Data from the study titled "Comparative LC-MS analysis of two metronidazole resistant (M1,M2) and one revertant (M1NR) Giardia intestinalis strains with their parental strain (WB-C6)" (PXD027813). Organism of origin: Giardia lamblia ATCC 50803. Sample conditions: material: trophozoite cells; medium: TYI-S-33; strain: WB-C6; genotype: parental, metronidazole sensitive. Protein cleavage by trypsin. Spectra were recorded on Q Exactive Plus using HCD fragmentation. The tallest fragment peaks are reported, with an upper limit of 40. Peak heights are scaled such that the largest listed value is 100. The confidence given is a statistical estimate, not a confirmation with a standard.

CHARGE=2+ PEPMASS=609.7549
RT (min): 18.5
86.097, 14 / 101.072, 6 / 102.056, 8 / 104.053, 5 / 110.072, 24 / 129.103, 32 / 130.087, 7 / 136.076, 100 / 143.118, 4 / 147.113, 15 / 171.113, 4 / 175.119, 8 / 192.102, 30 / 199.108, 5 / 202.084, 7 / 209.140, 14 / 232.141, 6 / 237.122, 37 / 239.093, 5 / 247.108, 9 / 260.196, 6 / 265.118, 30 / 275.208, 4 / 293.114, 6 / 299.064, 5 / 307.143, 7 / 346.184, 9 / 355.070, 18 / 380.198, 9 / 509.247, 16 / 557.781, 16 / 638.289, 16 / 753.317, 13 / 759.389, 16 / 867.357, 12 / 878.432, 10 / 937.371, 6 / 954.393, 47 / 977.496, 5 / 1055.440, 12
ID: YTSNDEYNGR - 0.99
Theoretical neutral mass: 1217.4949 Da
Precursor mass error: +0.3 ppm
Explained intensity: 57%
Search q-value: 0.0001
Protein: High cysteine membrane protein Group 1 (GL50803_0016318, A8BEV3)
Protein's organism: Giardia intestinalis
Precursor neutral mass: 1217.495 Da
Order taken from the database: none
Identified fragments:
102.056	imm(E)
136.076	imm(Y)
175.119	y1
202.084	SN internal
232.141	y2
237.122	a2
247.108	b2-H2O
265.118	b2
293.114	EY internal
346.184	y3
509.247	y4
638.289	y5
753.317	y6
867.357	y7
937.371	y8-NH3
954.393	y8
1055.440	y9